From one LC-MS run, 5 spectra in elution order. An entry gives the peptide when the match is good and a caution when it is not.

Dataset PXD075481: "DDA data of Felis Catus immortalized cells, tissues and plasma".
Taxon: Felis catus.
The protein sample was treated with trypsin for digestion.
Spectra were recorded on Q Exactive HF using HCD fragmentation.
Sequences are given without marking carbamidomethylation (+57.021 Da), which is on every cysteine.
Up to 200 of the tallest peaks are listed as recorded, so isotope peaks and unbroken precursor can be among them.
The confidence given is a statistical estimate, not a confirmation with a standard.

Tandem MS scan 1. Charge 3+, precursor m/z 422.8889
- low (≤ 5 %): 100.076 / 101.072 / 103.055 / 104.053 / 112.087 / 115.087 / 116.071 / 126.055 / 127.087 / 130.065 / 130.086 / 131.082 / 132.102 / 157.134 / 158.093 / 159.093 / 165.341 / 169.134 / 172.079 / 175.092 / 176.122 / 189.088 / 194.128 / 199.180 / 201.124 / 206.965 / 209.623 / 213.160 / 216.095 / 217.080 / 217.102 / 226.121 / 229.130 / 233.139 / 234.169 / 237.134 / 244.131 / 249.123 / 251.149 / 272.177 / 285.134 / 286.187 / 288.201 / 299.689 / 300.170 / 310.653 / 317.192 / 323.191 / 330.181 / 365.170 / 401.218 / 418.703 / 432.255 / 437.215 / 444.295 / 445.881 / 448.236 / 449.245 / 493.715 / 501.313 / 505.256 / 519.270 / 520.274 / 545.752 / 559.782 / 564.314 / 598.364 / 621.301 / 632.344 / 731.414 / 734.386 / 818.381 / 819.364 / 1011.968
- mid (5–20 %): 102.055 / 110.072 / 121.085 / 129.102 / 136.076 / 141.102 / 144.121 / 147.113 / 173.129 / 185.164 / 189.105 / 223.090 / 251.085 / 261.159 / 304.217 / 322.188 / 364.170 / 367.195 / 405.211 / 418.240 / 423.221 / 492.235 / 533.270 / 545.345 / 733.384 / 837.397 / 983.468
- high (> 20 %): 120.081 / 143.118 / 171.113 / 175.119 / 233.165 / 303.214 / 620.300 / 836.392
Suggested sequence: unassigned

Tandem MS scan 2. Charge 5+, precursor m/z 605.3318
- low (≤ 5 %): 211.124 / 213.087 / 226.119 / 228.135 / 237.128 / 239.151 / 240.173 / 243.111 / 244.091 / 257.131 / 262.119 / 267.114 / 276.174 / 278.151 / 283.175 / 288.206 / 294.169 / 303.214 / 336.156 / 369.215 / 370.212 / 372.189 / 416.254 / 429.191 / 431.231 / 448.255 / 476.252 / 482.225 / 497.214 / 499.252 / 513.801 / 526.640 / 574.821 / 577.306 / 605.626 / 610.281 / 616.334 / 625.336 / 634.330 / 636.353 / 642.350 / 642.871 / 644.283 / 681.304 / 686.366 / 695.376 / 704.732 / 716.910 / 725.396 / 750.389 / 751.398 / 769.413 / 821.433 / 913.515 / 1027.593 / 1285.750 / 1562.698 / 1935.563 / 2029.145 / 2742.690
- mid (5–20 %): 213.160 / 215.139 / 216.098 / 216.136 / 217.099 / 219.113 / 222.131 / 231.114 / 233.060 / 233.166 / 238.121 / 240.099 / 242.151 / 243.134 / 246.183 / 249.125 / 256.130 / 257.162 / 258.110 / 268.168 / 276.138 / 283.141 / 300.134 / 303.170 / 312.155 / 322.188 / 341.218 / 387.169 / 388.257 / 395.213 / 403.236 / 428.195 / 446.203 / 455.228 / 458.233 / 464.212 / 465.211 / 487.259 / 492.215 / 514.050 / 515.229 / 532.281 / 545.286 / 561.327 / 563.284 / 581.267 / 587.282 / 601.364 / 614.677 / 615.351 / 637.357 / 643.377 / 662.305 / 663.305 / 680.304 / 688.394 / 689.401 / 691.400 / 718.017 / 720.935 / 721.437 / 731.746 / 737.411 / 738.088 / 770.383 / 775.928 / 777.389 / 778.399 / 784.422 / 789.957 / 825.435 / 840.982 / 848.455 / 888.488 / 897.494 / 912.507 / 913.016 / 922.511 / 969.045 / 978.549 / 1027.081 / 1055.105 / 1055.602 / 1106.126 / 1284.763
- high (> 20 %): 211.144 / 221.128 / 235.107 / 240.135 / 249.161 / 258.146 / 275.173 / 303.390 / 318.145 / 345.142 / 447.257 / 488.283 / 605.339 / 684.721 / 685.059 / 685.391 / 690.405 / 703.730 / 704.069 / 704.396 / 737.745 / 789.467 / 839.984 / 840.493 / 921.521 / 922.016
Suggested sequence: FSTFAGSITGPLYTHRPPSVTISSKIQK at M+2 [high, 90%]
PTMs: none
Molecular formula: C138H218N36O40
Calculated monoisotopic mass: 3019.6131 Da
Backbone bonds with an ion: 13 of 27
Order taken from the database: F1-S2, F4-I8, P11-L12, P17-I22, S23-K25, Q27-K28
Assigned peaks: 275.173 is y2; 388.257 is y3; 690.405 is y6; 1284.763 is y12; 642.871 is y12++; 720.935 is y13++; 789.467 is y14++; 526.640 is y14+++; 839.984 is y15++; 921.521 is y16++; 614.677 is y16+++; 684.721 is y18+++; 1055.105 is y19++; 703.730 is y19+++; 737.411 is y20+++; 235.107 is b2; 336.156 is b3; 257.162 is y2-H2O; 258.146 is y2-NH3; 912.507 is y16-H2O++; 969.045 is y17-H2O++; 318.145 is b3-H2O; 465.211 is b4-H2O; 680.304 is b7-H2O; 216.098 is internal AGS; 238.121 is internal TGP-H2O; 256.130 is internal TGP; 268.168 is internal GPL; 369.215 is internal ITGP; 395.213 is internal THR; 416.254 is internal ISSK; 431.231 is internal GPLY; 257.131 is internal TGP M+1; 276.174 is y2 M+1; 643.377 is y12++ M+1; 681.304 is b7-H2O M+1; 685.059 is y18+++ M+1; 685.391 is y18+++ M+2; 704.069 is y19+++ M+1; 721.437 is y13++ M+1; 737.745 is y20+++ M+1; 840.493 is y15++ M+1; 913.016 is y16-H2O++ M+1; 913.515 is y16-H2O++ M+2; 922.016 is y16++ M+1; 922.511 is y16++ M+2; 1055.602 is y19++ M+1

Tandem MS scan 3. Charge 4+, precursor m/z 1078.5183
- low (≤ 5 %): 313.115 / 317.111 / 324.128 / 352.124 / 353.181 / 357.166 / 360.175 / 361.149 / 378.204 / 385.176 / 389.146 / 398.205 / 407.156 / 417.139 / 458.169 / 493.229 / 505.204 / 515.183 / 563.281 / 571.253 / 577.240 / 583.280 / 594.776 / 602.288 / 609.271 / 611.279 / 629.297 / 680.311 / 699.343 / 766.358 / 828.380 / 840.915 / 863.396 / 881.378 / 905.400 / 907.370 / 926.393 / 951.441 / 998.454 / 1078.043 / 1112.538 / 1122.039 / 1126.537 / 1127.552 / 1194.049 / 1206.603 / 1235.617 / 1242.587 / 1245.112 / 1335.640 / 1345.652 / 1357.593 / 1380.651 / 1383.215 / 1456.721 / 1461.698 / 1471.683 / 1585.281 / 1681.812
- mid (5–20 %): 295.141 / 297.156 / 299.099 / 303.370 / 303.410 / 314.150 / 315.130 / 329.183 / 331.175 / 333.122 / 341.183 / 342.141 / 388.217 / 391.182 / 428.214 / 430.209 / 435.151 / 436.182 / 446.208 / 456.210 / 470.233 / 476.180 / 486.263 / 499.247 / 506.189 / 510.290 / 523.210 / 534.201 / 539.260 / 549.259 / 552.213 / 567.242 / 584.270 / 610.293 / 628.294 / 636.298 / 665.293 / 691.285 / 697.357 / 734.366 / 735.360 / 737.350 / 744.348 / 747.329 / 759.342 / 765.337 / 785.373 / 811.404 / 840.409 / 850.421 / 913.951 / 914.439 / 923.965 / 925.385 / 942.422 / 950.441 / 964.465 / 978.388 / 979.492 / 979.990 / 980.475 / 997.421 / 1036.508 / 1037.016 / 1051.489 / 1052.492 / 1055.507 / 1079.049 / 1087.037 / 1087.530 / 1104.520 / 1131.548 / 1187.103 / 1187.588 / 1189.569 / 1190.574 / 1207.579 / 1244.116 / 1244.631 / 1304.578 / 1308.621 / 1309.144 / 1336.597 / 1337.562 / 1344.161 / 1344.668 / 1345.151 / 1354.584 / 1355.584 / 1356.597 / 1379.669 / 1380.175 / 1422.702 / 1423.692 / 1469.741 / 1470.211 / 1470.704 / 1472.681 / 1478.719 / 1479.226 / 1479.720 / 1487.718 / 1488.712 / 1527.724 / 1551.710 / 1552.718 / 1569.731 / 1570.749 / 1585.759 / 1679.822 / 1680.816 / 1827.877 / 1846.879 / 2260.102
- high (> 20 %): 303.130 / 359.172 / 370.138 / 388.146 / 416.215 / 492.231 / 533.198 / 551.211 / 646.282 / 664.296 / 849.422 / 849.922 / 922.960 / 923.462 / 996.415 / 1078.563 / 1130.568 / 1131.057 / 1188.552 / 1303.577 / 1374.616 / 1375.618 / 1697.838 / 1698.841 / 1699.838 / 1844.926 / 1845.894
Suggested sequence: DGSGAYITCAPFNPTAAENLSTNIFPLLADHTSENKTDEK at M+1 [high, 95%]
PTMs: only the fixed ones
Molecular formula: C186H285N49O67S
Calculated monoisotopic mass: 4309.0121 Da
Backbone bonds with an ion: 29 of 39
Order taken from the database: D1-G4, P11-N13, P14-T15, P26-L27, N35-K36, D38-K40
Assigned peaks: 391.182 is y3; 492.231 is y4; 734.366 is y6; 863.396 is y7; 950.441 is y8; 1051.489 is y9; 1188.552 is y10; 594.776 is y10++; 1303.577 is y11; 1374.616 is y12; 1487.718 is y13; 744.348 is y13++; 1697.838 is y15; 849.422 is y15++; 1844.926 is y16; 922.960 is y16++; 979.492 is y17++; 1036.508 is y18++; 1087.037 is y19++; 2260.102 is y20; 1130.568 is y20++; 1187.103 is y21++; 1244.116 is y22++; 1308.621 is y23++; 1344.161 is y24++; 1379.669 is y25++; 1478.719 is y27++; 317.111 is b4; 388.146 is b5; 551.211 is b6; 664.296 is b7; 765.337 is b8; 925.385 is b9; 996.415 is b10; 1354.584 is b13; 359.172 is y6-NH3++; 735.360 is y13-H2O++; 1679.822 is y15-H2O; 840.409 is y15-H2O++; 1827.877 is y16-NH3; 913.951 is y16-H2O++; 914.439 is y16-NH3++; 1122.039 is y20-NH3++; 1235.617 is y22-NH3++; 1335.640 is y24-NH3++; 1469.741 is y27-H2O++; 1470.211 is y27-NH3++; 299.099 is b4-H2O; 370.138 is b5-H2O; 533.198 is b6-H2O; 646.282 is b7-H2O; 747.329 is b8-H2O; 907.370 is b9-H2O; 978.388 is b10-H2O; 1337.562 is b13-NH3; 636.298 is a7; 737.350 is a8; 303.130 is internal STN; 315.130 is internal AEN; 324.128 is internal ADH; 329.183 is internal TNI; 333.122 is internal TCA; 341.183 is internal PTAA; 378.204 is internal YIT; 416.215 is internal NLST; 428.214 is internal AENL; 430.209 is internal APFN; 446.208 is internal ITCA; 510.290 is internal PLLAD; 584.270 is internal PTAAEN; 389.146 is b5 M+1; 534.201 is b6-H2O M+1; 552.213 is b6 M+1; 665.293 is b7 M+1; 840.915 is y15-H2O++ M+1; 849.922 is y15++ M+1; 850.421 is y15++ M+2; 923.462 is y16++ M+1; 923.965 is y16++ M+2; 926.393 is b9 M+1; 951.441 is y8 M+1; 979.990 is y17++ M+1; 997.421 is b10 M+1; 1037.016 is y18++ M+1; 1052.492 is y9 M+1; 1087.530 is y19++ M+1; 1304.578 is y11 M+1; 1344.668 is y24++ M+1; 1355.584 is b13 M+1; 1356.597 is b13 M+2; 1357.593 is b13 M+3; 1375.618 is y12 M+1; 1380.175 is y25++ M+1; 1470.704 is y27-NH3++ M+1; 1479.226 is y27++ M+1; 1479.720 is y27++ M+2; 1488.712 is y13 M+1; 1680.816 is y15-H2O M+1; 1681.812 is y15-H2O M+2; 1698.841 is y15 M+1; 1699.838 is y15 M+2

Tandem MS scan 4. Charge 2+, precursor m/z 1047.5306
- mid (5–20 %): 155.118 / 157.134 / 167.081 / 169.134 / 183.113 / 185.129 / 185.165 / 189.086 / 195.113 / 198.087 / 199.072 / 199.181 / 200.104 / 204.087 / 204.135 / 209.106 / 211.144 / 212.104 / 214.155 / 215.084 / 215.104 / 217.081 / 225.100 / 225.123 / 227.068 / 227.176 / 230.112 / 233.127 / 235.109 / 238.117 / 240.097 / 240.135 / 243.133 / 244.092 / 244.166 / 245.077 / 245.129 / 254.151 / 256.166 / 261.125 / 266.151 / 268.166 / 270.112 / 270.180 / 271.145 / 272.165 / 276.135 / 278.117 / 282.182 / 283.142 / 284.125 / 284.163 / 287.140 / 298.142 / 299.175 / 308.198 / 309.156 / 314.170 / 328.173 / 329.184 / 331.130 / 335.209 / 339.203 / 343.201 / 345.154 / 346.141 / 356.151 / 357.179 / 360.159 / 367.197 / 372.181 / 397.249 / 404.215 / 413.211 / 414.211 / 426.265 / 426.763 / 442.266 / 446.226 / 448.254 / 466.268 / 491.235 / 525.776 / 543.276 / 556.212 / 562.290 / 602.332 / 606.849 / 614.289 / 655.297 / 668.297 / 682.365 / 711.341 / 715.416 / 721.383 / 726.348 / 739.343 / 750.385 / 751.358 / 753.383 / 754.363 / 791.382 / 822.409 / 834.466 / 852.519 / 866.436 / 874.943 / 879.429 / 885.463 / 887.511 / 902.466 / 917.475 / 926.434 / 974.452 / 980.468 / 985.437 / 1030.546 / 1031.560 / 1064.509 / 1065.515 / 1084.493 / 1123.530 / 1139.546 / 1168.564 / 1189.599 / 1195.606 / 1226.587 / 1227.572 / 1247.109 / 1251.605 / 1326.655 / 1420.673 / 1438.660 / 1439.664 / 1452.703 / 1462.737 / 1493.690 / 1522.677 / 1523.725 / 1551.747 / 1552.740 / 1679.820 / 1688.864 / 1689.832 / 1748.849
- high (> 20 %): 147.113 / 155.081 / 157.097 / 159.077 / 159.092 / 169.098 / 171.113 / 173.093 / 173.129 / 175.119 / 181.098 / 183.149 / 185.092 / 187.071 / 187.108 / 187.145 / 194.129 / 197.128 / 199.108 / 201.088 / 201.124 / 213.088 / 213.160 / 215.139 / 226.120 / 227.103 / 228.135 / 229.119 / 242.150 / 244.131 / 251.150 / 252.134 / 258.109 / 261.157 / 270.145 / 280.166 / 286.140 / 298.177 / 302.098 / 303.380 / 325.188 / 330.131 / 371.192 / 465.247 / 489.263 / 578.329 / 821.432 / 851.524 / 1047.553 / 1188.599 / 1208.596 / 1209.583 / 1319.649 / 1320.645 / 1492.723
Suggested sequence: LTTVSVGVQGSGWGWLGFNK at M+1 [moderate, 65%] / LTTVSVGVQ[Deamidated]GSGWGWLGFNK [very low, 10%]
Assigned peaks, taking the likeliest candidate: 147.113 is y1; 261.157 is y2; 465.247 is y4; 578.329 is y5; 821.432 is y7; 1208.596 is y11; 1492.723 is y14; 215.139 is b2; 244.131 is y2-NH3; 197.128 is b2-H2O; 298.177 is b3-H2O; 397.249 is b4-H2O; 187.145 is a2; 256.166 is internal VGV; 343.201 is internal VSVG; 414.211 is internal GWLG; 159.092 is immonium W

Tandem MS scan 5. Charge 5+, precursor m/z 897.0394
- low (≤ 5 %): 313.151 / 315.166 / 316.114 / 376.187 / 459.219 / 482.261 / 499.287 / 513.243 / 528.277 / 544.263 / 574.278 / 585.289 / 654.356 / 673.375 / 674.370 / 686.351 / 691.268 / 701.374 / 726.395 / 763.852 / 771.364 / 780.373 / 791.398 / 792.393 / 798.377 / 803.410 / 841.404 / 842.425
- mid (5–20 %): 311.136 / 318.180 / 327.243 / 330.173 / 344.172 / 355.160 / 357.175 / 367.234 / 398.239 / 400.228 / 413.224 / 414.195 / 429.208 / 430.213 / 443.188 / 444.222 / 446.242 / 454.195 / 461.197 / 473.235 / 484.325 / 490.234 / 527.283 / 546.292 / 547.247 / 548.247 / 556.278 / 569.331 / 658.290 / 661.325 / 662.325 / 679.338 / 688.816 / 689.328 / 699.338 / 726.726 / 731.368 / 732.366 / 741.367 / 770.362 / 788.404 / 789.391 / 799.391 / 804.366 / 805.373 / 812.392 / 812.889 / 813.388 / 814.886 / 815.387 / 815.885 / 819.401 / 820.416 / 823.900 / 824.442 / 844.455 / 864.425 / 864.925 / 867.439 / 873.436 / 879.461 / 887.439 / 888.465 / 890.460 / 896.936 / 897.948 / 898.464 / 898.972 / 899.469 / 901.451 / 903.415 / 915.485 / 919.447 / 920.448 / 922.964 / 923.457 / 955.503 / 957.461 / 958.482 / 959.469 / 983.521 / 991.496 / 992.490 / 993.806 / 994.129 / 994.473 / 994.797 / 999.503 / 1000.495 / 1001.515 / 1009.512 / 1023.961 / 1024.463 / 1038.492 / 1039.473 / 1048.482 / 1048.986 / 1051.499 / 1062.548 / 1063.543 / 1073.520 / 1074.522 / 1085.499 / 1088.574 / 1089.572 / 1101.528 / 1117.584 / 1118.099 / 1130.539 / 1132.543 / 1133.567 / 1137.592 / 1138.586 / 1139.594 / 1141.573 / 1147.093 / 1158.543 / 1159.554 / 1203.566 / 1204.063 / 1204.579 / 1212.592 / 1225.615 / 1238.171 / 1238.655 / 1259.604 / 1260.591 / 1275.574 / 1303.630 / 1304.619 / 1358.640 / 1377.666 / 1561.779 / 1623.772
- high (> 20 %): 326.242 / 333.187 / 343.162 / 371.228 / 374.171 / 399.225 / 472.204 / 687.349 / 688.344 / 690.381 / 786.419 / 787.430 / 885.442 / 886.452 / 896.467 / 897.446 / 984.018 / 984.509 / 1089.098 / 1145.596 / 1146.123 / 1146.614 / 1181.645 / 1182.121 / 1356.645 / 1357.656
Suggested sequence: GLDLQGFLNDLENAPEFSIFVLHACAHNPTGTDPTPEQWK at M+2 [moderate, 75%] / GLDLQGFLNDLEN[Deamidated]APEFSIFVLHACAHNPTGTDPTPEQWK at M+1 [very low, 10%]
Assigned peaks, taking the likeliest candidate: 333.187 is y2; 687.349 is y5; 344.172 is y5++; 788.404 is y6; 885.442 is y7; 1101.528 is y9; 1158.543 is y10; 1259.604 is y11; 1356.645 is y12; 804.366 is y14++; 1023.961 is y18++; 1203.566 is y21++; 1303.630 is y23++; 993.806 is y26+++; 399.225 is b4; 527.283 is b5; 731.368 is b7; 844.455 is b8; 958.482 is b9; 1073.520 is b10; 444.222 is y3-NH3; 867.439 is y7-H2O; 371.228 is a4; 499.287 is a5; 313.151 is internal NPT; 318.180 is internal GFL; 343.162 is internal LND; 355.160 is internal PEQ; 357.175 is internal DLQ; 374.171 is internal PEF; 414.195 is internal DLQG; 446.242 is internal LQGF; 472.204 is internal NDLE; 400.228 is b4 M+1; 732.366 is b7 M+1; 886.452 is y7 M+1; 1024.463 is y18++ M+1; 1074.522 is b10 M+1; 1159.554 is y10 M+1; 1204.063 is y21++ M+1; 1357.656 is y12 M+1